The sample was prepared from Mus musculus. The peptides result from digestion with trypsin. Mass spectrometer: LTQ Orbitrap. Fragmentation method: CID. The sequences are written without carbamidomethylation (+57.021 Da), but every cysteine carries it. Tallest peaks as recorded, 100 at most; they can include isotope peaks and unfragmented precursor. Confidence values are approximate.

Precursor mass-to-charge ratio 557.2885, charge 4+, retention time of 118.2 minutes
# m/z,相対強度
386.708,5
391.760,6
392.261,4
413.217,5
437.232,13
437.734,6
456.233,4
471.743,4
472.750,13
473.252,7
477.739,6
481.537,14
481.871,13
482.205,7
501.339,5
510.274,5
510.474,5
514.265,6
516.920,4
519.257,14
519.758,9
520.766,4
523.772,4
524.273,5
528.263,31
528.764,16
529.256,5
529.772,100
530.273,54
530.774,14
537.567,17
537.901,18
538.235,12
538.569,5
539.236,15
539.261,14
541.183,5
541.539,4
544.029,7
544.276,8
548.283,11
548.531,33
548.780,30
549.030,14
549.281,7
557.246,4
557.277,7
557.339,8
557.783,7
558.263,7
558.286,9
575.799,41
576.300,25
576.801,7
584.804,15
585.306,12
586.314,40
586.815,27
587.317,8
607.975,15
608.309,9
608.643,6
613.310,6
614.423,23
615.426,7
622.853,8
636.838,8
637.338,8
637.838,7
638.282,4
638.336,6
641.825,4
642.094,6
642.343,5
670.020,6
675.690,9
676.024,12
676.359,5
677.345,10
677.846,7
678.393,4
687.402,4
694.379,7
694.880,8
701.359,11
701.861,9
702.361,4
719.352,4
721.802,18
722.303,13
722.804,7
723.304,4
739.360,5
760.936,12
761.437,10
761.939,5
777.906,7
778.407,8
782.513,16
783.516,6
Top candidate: NSLHLLM(+15.99)ETLNATTPHYVR (0.99)
PTMs: oxidation on M7 | Calculated monoisotopic mass: 2225.1263 Da | Precursor mass error: -0.6 ppm | Backbone bonds with an ion: 9 of 18 | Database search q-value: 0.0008 | Protein: Unconventional myosin-Va (Myo5a, Q99104) | Organism: Mus musculus | Precursor neutral mass: 2225.125 Da | Order not fixed by the main ion series: N1-S2, L3-L6, T14-R19
Marked peaks: y6(2+) (386.708) | b7(2+) (413.217) | y7(2+) (437.232) | y7(2+)+i (437.734) | y8(2+) (472.750) | y8(2+)+i (473.252) | b8(2+) (477.739) | y13(3+) (516.920) | b9-H2O(2+) (519.257) | b9-H2O(2+)+i (519.758) | b9(2+) (528.263) | b9(2+)+i (528.764) | y9(2+) (529.772) | y9(2+)+i (530.273) | y9(2+)+2i (530.774) | b5-NH3 (548.283) | b10-H2O(2+) (575.799) | b10-H2O(2+)+i (576.300) | b10-H2O(2+)+2i (576.801) | b10(2+) (584.804) | b10(2+)+i (585.306) | y10(2+) (586.314) | y10(2+)+i (586.815) | y10(2+)+2i (587.317) | y11(2+) (636.838) | y11(2+)+i (637.338) | y11(2+)+2i (637.838) | y11(2+)+3i (638.336) | b11(2+) (641.825) | y17(3+) (675.690) | y17(3+)+i (676.024) | y17(3+)+2i (676.359) | b12(2+) (677.345) | b12(2+)+i (677.846) | b6 (678.393) | y12(2+) (701.359) | y12(2+)+i (701.861) | y12(2+)+2i (702.361) | b13-NH3(2+) (719.352)